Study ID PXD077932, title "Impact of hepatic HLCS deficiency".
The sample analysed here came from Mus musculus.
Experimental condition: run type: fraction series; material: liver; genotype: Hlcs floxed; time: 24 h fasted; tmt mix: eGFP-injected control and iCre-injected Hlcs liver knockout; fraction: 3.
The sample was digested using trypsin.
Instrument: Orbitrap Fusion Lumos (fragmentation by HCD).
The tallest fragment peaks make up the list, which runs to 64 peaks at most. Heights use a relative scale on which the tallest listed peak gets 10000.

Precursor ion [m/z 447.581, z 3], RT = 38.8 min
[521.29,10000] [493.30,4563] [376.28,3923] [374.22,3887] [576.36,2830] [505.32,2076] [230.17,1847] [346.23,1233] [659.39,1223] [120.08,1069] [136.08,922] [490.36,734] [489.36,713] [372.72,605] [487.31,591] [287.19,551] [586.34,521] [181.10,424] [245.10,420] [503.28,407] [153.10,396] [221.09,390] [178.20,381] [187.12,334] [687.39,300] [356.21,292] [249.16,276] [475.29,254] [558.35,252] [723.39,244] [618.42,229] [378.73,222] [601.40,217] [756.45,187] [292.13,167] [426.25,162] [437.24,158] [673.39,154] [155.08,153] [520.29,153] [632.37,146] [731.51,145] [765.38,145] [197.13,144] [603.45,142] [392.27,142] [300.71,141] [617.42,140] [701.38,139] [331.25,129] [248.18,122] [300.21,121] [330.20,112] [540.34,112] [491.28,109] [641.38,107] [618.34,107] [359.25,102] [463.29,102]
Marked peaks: 376.28: y1 +K[TMT6plex] | 505.32: y2 +E | 576.36: y3 +A | 723.39: y4 +M[Oxidation] | 287.19: b1 +[TMT6plex]-G | 374.22: b2 +S | 521.29: b3 +F | 618.34: b4 +P | 765.38: b5 +M[Oxidation] | 359.25: y1-NH3 | 487.31: y2-H2O | 558.35: y3-H2O | 659.39: y4-CH4SO | 756.45: y5-CH4SO | 356.21: b2-H2O | 503.28: b3-H2O | 701.38: b5-CH4SO | 346.23: a2 | 493.30: a3 | 426.25: p-CH4SO 3+ | 245.10: int PM[Oxidation] | 120.08: immonium F | 230.17: intact tag
Possible sequences:
- [TMT6plex]-GSFPM[Oxidation]AEK[TMT6plex]: secure
Mods: a TMT 6/10/11-plex tag on the N-terminus, oxidation on M5 and a TMT 6/10/11-plex tag on K8 | Matched intensity: 79% | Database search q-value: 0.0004 | Protein: Cytochrome P450 2C29 (Cyp2c29, Q64458) | Location: 98-105 | Protein's organism: Mus musculus | Observed mass: 1339.721 Da